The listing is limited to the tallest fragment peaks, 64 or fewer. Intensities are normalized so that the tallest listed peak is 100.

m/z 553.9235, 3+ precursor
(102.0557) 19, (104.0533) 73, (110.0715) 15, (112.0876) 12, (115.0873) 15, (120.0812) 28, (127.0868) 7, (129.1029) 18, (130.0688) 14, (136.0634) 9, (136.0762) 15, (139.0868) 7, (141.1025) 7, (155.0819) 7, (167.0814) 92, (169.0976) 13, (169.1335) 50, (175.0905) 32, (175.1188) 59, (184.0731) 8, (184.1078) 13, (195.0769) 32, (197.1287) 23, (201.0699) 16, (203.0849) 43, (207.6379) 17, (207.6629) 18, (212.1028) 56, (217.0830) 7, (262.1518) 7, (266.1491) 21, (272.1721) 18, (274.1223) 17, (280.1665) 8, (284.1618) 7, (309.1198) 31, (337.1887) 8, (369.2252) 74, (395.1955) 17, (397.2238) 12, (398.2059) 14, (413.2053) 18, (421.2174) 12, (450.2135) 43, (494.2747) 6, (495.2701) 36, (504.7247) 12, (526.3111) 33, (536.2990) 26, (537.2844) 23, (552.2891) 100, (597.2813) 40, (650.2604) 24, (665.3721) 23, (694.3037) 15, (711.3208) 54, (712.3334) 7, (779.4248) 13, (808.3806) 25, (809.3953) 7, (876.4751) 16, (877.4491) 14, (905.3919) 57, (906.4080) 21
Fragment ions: 175.1188: y1, 272.1721: y2, 369.2252: y3, 650.2604: y6, 203.0849: b2, 274.1223: b3, 495.2701: y5-H3PO4, 552.2891: y6-H3PO4, 665.3721: y7-H3PO4, 876.4751: y9-H3PO4, 175.0905: a2, 266.1491: internal-PVS-H2O, 284.1618: internal-PVS, 413.2053: internal-PVSE, 102.0557: imm(E), 104.0533: imm(M), 112.0876: imm(R-NH3)
Leading candidate: MAAPVSEPNLGGS(+79.97)PPR (very strong, 99%)
Mods: phosphorylation on S13 | Formula: C67H111N20O25PS | Calculated monoisotopic mass: 1658.7488 Da | Precursor mass error: -0.1 ppm | Measured neutral mass: 1658.749 Da | Order not fixed by the main ion series: M1-A2, P4-L10, G11-S13

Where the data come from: Organism of origin: Neurospora crassa. Conditions of this sample: strain: FGSC 2489; genotype: wild type; medium: Vogel's salts, pre-grown on 2% sucrose; treatment: D-galacturonic acid + L-rhamnose; dose: 1 mM each; time: 2 minute; extract: IMAC phosphopeptide enrichment. Which instrument? Q Exactive.